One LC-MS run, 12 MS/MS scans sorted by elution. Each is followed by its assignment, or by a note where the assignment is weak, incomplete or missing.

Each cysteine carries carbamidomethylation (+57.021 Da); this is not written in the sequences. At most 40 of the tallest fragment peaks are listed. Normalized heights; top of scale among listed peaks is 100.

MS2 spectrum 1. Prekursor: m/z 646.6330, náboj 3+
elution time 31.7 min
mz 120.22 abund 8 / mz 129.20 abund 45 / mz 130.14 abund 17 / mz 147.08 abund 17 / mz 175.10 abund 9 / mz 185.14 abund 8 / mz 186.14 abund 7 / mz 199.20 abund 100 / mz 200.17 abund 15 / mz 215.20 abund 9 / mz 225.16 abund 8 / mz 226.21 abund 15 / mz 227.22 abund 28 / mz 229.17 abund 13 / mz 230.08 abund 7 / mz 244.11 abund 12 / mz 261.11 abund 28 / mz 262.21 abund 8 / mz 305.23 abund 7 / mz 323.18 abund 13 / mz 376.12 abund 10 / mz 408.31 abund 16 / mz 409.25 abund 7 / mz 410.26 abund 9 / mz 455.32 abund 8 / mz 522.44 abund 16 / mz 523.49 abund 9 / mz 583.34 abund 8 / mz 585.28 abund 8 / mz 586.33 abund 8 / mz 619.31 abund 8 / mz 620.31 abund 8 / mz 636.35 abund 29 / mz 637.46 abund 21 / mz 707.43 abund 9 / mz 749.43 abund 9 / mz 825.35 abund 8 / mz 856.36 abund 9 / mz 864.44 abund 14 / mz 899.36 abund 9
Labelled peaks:
147.08 y1
261.11 y2
408.31 y3
522.44 y4
749.43 y6
864.44 y7
856.36 y15++
227.22 b2
129.20 y1-H2O
455.32 b9-H2O++
586.33 b11-H2O++
199.20 a2
619.31 b6-NH3 or y5-NH3
636.35 y5 or b6
120.22 imm(F)
Match: IIANHSGM[Oxidation]SM[Oxidation]DINNFNK (99%)

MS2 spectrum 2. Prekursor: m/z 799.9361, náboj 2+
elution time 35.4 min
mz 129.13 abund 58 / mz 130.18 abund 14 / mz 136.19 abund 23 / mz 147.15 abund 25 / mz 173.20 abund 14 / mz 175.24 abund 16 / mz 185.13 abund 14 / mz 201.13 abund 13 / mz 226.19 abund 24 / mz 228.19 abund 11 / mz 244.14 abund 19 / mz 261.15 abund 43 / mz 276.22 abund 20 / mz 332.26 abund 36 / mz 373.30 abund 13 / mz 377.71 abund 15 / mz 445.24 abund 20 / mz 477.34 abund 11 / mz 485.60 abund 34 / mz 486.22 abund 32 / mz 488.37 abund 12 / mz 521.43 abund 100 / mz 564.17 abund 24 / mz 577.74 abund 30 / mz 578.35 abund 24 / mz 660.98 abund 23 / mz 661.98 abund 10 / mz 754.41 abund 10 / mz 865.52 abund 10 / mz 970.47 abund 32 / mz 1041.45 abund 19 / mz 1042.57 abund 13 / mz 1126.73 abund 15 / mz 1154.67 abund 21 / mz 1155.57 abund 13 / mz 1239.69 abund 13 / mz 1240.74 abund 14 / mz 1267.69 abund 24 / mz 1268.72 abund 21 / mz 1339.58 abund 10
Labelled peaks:
147.15 y1
261.15 y2
332.26 y3
445.24 y4
228.19 b2
488.37 b4
754.41 b6
970.47 b8
485.60 b8++
1041.45 b9
521.43 b9++
1154.67 b10
1267.69 b11
244.14 y2-NH3
129.13 a1
1239.69 a11
1042.57 b9 13C
1155.57 b10 13C
1268.72 b11 13C
Match: RAIFHETDALIANK (99%)

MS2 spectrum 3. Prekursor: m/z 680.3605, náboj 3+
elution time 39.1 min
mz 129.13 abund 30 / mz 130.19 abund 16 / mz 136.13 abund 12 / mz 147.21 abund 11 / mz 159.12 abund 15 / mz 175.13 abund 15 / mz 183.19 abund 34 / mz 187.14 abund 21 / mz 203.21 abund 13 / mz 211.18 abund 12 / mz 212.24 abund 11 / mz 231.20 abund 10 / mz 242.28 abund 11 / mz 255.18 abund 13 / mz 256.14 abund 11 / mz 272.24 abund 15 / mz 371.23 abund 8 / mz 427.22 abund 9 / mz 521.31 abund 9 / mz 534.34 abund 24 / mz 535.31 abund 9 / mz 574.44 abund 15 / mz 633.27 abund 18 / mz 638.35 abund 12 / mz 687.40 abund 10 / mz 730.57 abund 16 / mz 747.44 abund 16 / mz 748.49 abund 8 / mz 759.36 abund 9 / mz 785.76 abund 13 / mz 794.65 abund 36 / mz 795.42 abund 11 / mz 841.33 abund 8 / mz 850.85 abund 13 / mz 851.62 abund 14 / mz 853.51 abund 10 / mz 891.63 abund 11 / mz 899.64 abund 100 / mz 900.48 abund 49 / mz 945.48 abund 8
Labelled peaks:
175.13 y1
272.24 y2
371.23 y3
534.34 y4
633.27 y5
747.44 y6
945.48 y8
730.57 y12++
794.65 y13++
850.85 y14++
899.64 y15++
129.13 b2
242.28 b3
255.18 y2-NH3
521.31 y9-H2O++
136.13 imm(Y)
535.31 y4 13C
748.49 y6 13C
Match: AGIPIQDRENPTNVYVPR (99%)

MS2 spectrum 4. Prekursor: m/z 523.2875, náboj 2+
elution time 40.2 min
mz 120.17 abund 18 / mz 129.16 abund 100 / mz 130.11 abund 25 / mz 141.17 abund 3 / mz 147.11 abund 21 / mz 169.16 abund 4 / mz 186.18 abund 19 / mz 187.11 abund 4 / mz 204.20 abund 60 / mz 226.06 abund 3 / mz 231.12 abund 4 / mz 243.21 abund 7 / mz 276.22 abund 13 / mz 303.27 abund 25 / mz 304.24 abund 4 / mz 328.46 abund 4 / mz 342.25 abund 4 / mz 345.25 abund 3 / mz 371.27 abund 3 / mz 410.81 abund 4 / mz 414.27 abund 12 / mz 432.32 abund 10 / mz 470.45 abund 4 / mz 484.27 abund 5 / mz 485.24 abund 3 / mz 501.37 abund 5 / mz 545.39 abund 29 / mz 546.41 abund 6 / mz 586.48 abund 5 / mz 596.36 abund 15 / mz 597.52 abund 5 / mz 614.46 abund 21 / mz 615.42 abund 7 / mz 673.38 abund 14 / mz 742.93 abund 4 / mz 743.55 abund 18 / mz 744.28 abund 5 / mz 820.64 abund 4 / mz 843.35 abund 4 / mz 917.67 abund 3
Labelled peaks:
147.11 y1
204.20 y2
303.27 y3
432.32 y4
545.39 y5
673.38 y6
820.64 y7
410.81 y7++
226.06 b2
501.37 b4
614.46 b5
743.55 b6
129.16 y1-H2O
186.18 y2-H2O
414.27 y4-H2O
917.67 y8-NH3
484.27 b4-NH3
596.36 b5-H2O
345.25 a3
586.48 a5
120.17 imm(F)
546.41 y5 13C
597.52 b5-H2O 13C
615.42 b5 13C
Match: [Gln->pyro-Glu]-QNFKLEVGK (99%)

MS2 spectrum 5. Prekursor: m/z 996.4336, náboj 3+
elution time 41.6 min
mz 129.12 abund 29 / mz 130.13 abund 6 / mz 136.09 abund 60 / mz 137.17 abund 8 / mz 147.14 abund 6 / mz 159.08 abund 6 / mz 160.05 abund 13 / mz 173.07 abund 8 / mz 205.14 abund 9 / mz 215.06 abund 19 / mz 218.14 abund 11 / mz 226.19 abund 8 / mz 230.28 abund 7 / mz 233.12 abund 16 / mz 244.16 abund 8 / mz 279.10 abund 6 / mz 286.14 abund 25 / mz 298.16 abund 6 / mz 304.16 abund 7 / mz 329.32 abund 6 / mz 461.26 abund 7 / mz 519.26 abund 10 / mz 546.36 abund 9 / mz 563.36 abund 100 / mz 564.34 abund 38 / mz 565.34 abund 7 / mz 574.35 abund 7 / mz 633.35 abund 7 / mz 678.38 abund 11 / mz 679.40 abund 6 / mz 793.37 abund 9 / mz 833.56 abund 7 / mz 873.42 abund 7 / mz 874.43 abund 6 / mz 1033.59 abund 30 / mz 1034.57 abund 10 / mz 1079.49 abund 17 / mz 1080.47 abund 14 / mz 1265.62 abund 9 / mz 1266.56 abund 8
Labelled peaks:
563.36 y5
678.38 y6
793.37 y7
461.26 y8++
1079.49 y10
1265.62 y12
633.35 y12++
233.12 b2
304.16 b3
873.42 b7
1033.59 b17++
546.36 y5-NH3
215.06 b2-H2O
205.14 a2
286.14 b3-H2O or y3-NH3
136.09 imm(Y)
564.34 y5 13C
679.40 y6 13C
1080.47 y10 13C
1266.56 y12 13C
Match: MTAYDKYMYDNYYSVGTKDDPYAGR (90%)

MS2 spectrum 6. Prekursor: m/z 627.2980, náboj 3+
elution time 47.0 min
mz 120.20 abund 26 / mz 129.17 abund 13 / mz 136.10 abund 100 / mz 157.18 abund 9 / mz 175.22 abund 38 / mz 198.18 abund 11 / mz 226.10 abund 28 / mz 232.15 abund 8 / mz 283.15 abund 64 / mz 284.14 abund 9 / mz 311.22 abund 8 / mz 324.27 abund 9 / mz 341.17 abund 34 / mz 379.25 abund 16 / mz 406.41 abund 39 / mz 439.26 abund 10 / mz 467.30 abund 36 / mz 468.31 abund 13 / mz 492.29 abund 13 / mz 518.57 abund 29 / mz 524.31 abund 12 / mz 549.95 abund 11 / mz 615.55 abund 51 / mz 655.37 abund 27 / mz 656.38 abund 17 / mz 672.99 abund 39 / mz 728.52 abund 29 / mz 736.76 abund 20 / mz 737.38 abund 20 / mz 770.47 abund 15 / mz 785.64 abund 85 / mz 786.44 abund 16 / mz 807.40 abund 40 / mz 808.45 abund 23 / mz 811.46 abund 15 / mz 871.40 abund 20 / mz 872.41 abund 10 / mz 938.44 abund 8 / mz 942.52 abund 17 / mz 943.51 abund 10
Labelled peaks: none
Match: unknown

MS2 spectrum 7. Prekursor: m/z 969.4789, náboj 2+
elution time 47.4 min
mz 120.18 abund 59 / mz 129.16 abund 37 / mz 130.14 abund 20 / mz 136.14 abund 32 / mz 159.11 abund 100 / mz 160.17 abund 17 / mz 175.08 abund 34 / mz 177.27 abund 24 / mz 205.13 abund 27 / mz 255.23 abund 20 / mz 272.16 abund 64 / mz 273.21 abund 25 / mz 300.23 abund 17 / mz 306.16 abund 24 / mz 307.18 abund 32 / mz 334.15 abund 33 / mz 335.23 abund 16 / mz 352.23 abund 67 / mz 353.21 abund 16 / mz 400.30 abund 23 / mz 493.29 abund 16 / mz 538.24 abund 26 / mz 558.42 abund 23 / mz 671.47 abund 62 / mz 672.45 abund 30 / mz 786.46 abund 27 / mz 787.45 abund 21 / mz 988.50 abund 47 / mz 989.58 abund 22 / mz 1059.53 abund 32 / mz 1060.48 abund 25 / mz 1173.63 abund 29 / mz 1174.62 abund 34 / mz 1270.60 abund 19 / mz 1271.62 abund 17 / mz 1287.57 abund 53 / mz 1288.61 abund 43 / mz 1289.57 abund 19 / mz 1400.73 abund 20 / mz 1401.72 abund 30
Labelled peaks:
175.08 y1
272.16 y2
400.30 y3
558.42 y5
671.47 y6
786.46 y7
988.50 y9
1059.53 y10
1173.63 y11
1287.57 y12
1400.73 y13
205.13 b2
352.23 b3
538.24 b4
255.23 y2-NH3
1270.60 y12-NH3
334.15 b3-H2O
120.18 imm(F)
159.11 imm(W)
353.21 b3 13C
672.45 y6 13C
989.58 y9 13C
1060.48 y10 13C
1271.62 y12-NH3 13C
1288.61 y12 13C
Match: GFFWLNNASDDIGTKPR (99%)

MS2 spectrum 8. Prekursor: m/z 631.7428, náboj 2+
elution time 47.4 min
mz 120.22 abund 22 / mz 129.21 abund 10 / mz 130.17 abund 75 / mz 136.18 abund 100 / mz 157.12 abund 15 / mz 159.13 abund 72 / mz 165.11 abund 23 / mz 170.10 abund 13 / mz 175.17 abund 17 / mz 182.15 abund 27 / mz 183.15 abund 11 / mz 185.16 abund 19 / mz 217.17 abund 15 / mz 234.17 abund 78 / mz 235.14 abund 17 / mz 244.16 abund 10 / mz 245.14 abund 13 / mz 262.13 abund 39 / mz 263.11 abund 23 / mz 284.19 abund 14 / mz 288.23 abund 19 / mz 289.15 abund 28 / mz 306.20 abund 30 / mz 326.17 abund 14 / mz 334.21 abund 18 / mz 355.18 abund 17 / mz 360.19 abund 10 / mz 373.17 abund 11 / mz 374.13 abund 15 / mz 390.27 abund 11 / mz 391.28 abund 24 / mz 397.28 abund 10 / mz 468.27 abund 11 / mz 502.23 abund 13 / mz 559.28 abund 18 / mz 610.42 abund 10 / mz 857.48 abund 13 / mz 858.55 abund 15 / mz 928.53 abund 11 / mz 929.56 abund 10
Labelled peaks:
182.15 y1
262.13 b2
391.28 b3
244.16 b2-H2O
245.14 b2-NH3
373.17 b3-H2O
374.13 b3-NH3
502.23 b4-NH3
234.17 a2
120.22 imm(F)
136.18 imm(Y)
159.13 imm(W)
Match: NFEQDM[Oxidation]WNY (90%)

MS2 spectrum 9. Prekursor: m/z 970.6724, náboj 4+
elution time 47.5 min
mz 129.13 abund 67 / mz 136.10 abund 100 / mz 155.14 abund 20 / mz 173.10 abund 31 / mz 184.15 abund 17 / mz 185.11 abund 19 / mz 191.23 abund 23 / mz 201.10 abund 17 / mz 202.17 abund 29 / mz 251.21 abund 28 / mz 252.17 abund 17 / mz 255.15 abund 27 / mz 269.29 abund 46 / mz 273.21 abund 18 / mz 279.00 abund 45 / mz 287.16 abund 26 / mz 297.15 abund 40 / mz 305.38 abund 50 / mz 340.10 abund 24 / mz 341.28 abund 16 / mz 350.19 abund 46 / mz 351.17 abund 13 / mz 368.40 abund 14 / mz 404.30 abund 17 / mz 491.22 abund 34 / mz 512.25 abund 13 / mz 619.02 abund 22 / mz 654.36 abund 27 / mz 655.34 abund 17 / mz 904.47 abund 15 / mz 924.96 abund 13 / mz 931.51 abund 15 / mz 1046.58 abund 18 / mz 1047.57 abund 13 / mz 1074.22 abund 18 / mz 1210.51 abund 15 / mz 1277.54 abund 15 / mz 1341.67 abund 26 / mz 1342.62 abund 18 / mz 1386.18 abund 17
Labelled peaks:
305.38 y3
404.30 y4
491.22 y5
654.36 y6
931.51 y8
1046.58 y9
1341.67 y22++
202.17 b3
251.21 b6++
129.13 y1-H2O
184.15 b3-H2O
297.15 b4-H2O
287.16 y3-H2O or a4
368.40 b8++ or b5-H2O
136.10 imm(Y)
1047.57 y9 13C
Match: GGSIADYAFNDSDPEKMTAYDKYMYDNYYSVGTK (60%) / another sequence or form (40%)

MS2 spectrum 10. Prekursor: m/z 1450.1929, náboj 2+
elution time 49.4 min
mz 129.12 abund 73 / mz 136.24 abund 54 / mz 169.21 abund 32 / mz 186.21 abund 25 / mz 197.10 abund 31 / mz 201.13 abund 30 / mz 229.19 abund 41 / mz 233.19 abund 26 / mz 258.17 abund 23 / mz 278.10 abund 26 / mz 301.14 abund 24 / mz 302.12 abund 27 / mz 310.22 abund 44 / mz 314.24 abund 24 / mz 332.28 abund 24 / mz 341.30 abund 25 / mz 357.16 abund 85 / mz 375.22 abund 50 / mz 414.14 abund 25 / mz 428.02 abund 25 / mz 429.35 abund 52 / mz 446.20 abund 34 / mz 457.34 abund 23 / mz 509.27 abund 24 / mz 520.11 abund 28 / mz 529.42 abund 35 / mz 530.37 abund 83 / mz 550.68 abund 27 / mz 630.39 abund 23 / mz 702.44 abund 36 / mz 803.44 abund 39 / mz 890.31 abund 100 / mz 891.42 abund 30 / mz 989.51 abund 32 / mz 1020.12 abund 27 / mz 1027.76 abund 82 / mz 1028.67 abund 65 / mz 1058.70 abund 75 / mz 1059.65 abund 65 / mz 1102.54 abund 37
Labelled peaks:
310.22 y2
530.37 y4
702.44 y6
803.44 y7
890.31 y8
989.51 y9
1102.54 y10
229.19 b2
357.16 b3
520.11 b4
129.12 y1-H2O
201.13 a2
136.24 imm(Y)
891.42 y8 13C
Match: VEQYPYNATTNQQFILVSTGDGYYK (90%)

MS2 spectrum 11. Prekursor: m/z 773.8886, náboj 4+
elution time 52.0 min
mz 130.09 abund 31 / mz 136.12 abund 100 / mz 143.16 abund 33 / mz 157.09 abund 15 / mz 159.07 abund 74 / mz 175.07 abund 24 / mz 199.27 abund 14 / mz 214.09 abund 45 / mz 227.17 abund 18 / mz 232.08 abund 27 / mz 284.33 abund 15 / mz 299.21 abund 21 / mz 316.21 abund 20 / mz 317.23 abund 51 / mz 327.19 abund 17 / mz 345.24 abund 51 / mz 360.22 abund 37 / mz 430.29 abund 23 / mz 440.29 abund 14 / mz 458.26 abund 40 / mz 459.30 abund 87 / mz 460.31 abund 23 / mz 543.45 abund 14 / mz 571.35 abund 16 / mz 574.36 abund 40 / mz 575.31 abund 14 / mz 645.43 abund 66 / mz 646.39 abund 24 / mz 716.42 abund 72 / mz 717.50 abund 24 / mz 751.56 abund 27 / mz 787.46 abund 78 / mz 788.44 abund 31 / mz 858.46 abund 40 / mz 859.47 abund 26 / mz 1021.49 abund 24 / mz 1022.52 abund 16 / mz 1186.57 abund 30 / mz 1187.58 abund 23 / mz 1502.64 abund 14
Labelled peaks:
360.22 y3
459.30 y4
574.36 y5
645.43 y6
716.42 y7
787.46 y8
858.46 y9
1021.49 y10
232.08 b3
345.24 b4
458.26 b5
571.35 b6
214.09 b3-H2O
327.19 b4-H2O
440.29 b5-H2O
317.23 a4
543.45 a6
157.09 b2-H2O or y1-H2O
175.07 b2 or y1
136.12 imm(Y)
159.07 imm(W)
460.31 y4 13C
575.31 y5 13C
646.39 y6 13C
717.50 y7 13C
788.44 y8 13C
859.47 y9 13C
1022.52 y10 13C
Match: SSGIILPEYRLPTEAEWEYAAAADVGQR (99%)

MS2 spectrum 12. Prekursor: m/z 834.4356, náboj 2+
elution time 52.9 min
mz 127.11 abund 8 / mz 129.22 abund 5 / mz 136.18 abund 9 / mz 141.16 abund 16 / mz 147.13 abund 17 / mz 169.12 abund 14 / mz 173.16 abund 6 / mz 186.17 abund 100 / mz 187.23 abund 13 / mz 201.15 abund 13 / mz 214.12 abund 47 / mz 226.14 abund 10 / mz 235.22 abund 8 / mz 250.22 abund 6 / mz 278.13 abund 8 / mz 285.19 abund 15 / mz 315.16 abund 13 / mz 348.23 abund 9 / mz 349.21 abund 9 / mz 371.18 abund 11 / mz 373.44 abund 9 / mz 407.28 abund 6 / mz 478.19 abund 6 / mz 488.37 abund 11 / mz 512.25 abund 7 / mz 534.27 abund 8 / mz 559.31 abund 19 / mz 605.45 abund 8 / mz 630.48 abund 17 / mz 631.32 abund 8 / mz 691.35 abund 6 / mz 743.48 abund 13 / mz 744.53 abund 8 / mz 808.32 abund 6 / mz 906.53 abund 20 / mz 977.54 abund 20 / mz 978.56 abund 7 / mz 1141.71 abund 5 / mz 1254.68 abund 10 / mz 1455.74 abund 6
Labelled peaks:
147.13 y1
373.44 y3
488.37 y4
559.31 y5
630.48 y6
743.48 y7
906.53 y8
977.54 y9
1254.68 y11
214.12 b2
285.19 b3
691.35 b6
129.22 y1-H2O
186.17 a2
136.18 imm(Y)
631.32 y6 13C
978.56 y9 13C
Match: NVAENYAYIAADLIK (99%)

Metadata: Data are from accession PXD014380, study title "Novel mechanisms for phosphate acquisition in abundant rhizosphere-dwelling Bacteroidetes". The sample comes from Flavobacterium sp. 316. Sample conditions: strain: DSM2064 (UW101); treatment: phosphate deplete; dose: 50 µM KH2PO4; medium: Minimal A medium with glucose. Digested with trypsin. Analysis was carried out on Orbitrap Fusion ETD. Expect fragment mass errors of up to 0.5 m/z.